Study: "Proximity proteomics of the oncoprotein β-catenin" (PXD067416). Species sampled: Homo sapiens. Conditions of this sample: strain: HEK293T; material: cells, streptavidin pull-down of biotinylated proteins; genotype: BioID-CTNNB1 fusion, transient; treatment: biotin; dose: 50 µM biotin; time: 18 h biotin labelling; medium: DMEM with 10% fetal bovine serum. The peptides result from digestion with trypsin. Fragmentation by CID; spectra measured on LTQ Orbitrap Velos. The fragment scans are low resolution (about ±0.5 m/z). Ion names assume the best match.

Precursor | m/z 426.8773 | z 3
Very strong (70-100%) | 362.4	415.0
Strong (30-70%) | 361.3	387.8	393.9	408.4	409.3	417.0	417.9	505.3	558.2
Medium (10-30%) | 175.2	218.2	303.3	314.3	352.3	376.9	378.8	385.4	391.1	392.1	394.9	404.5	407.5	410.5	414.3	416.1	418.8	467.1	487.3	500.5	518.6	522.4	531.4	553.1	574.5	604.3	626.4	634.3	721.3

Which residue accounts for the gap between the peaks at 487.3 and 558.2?
Gap 70.9: alanine (A), residue mass 71.0.

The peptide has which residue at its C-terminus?
Lysine (K)

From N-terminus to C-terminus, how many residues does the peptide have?
Residue count: 13.

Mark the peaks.
- y2 +AK, 218.2
- y5 +GTE, 505.3
- y6 +E, 634.3
- y7 +S, 721.3
- y7^2, 361.3
- y12^2, 604.3
- b5, 487.3
- b6 +A, 558.2
- b8^2 +SE, 387.8
- b10^2 +GT, 467.1
- b7-18^2, 314.3
- b8-18^2, 378.8
- b11-18^2, 522.4
- b11^2 or y11-18^2, 531.4

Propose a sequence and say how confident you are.
AKGETASEGTEAK - 99%

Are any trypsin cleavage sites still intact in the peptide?
Cleavage was missed after K2, for a total of 1.

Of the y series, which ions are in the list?
y2, y5, y6, y7 and y12.

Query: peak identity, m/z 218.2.
m/z 218.2 represents y2, namely the last 2 residues (AK), charge 1+.

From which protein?
WD repeat and HMG-box DNA-binding protein 1 (WDHD1, O75717), residues 1069 to 1081.